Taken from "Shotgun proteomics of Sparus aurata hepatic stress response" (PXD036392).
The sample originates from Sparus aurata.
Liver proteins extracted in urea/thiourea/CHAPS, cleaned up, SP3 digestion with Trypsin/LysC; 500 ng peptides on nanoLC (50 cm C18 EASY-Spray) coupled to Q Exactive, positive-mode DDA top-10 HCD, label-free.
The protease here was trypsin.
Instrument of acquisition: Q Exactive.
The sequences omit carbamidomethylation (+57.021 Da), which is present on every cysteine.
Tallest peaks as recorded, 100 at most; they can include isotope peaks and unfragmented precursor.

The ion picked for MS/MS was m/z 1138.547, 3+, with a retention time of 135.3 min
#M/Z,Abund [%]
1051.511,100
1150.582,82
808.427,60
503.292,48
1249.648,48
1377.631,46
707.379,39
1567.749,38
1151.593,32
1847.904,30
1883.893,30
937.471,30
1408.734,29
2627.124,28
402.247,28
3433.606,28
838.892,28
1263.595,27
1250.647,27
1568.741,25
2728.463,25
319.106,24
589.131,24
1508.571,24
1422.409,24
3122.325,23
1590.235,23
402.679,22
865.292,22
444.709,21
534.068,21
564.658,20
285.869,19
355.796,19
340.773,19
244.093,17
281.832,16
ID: IITVEDHYYEGGLGEAVCSAVVNETGFTVQR
Confidence: very likely, 90%
Explained intensity: 60%
Backbone bonds with an ion: 12 of 30
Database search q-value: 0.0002
Source protein: Transketolase (TKT, A0A671VZ43)
Neutral mass: 3412.619 Da
Interpreted peaks: 402.25 -> y3+ | 503.29 -> y4+ | 707.38 -> y6+ | 937.47 -> y8+ | 1051.51 -> y9+ | 1150.58 -> y10+ | 1249.65 -> y11+ | 1567.75 -> y14+ | 808.43 -> b7+ | 1263.60 -> b10+ | 1377.63 -> b12+ | 838.89 -> b15++ | 244.09 -> int. NE | 319.11 -> int. CSA | 1151.59 -> y10+ M+1 | 1250.65 -> y11+ M+1 | 1568.74 -> y14+ M+1